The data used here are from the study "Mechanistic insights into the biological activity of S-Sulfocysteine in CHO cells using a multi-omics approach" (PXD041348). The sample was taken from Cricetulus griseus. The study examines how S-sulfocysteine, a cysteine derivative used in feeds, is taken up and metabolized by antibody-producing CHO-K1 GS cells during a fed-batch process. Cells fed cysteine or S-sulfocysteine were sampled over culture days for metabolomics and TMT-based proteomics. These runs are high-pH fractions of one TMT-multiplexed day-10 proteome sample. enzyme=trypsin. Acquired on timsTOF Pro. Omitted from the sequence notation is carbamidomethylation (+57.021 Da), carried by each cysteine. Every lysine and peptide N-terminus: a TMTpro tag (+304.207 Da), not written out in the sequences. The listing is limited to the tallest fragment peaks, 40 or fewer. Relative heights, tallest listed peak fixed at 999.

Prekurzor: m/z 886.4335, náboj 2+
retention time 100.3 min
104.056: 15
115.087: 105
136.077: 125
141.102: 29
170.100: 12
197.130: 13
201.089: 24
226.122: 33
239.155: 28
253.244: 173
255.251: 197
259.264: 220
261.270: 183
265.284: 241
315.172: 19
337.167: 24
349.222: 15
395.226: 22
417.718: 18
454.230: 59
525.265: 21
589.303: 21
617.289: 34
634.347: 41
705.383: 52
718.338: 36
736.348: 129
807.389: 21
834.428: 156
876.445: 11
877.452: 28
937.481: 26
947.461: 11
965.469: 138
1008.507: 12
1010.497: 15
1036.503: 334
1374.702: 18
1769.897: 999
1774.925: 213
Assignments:
mz,ion
736.35,y6+
807.39,y7+
634.35,b4+
705.38,b5+
834.43,b6+
965.47,b7+
1036.50,b8+
1374.70,b11+
718.34,y6-H2O+
947.46,b7-H2O+
1008.51,a8+
454.23,PQID internal
617.29,PQIDY internal
136.08,Imm-Y
Call: GGTNAEMAPQIDYT
Certainty: 85%
Molecular formula: C69[13C]7H119N17[15N]2O27S; Theoretical neutral mass: 1770.8419 Da; Share of listed intensity explained: 30%; Bond coverage: 6 of 13; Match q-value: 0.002; Cleavage: one end was not made by the enzyme